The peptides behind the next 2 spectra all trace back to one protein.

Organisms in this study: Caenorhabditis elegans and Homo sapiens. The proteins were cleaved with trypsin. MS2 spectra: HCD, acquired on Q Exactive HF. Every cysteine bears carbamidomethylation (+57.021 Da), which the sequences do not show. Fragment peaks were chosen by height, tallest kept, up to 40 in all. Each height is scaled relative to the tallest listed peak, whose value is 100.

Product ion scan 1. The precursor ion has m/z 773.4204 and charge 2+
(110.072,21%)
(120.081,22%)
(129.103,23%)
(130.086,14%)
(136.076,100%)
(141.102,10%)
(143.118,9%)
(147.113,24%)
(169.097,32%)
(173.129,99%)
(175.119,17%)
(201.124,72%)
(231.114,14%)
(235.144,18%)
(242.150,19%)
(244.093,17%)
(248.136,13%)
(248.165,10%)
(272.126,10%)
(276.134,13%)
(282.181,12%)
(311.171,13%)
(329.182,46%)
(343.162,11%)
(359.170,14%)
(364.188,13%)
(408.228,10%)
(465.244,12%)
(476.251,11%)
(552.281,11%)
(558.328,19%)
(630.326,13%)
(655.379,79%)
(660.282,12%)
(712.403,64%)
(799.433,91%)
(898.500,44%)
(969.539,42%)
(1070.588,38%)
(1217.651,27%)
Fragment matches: 120.081 [immonium F], 129.103 [y1-H2O], 130.086 [y1-NH3], 147.113 [y1], 173.129 [a2], 201.124 [b2], 242.150 [internal LQ], 276.134 [internal QF], 311.171 [b3-H2O], 329.182 [b3], 408.228 [internal PPGGV], 476.251 [b4], 558.328 [y6], 630.326 [b6-H2O], 655.379 [y7], 712.403 [y8], 799.433 [y9], 898.500 [y10], 969.539 [y11], 1070.588 [y12], 1217.651 [y13]
Top hit: SLQFTAVSGPPGGVTK (99%)

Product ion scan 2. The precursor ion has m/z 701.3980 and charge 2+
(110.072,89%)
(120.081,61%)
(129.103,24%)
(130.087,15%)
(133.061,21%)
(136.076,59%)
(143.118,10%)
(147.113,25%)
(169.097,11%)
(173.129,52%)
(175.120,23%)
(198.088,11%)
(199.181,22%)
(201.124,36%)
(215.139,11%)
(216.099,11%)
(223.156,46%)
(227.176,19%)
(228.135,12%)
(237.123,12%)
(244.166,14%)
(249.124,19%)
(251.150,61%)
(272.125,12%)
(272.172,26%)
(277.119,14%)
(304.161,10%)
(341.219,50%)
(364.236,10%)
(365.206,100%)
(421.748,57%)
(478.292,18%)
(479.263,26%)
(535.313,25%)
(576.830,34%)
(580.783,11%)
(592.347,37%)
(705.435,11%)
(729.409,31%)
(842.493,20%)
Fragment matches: 110.072 [immonium H], 133.061 [y1], 173.129 [internal TV-CO], 198.088 [internal NT-H2O], 199.181 [internal LI-CO], 201.124 [internal TV], 216.099 [internal NT], 223.156 [a2], 227.176 [internal LI], 228.135 [internal IN], 251.150 [b2], 341.219 [internal IIN], 364.236 [b3], 365.206 [b6²⁺], 421.748 [b7²⁺], 478.292 [b8²⁺], 479.263 [b4], 535.313 [b9²⁺], 576.830 [b10-H2O²⁺], 592.347 [b5], 729.409 [b6], 842.493 [b7]
Top hit: HLIDLHIINTVN (99%)

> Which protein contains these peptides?
Putative phospholipase B-like 1 (Y37D8A.2, Q9XWV2, Caenorhabditis elegans).

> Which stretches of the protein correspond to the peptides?
HLIDLHIINTVN (97-108), SLQFTAVSGPPGGVTK (501-516).

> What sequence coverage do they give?
Coverage: 28 of 571 residues, 5%.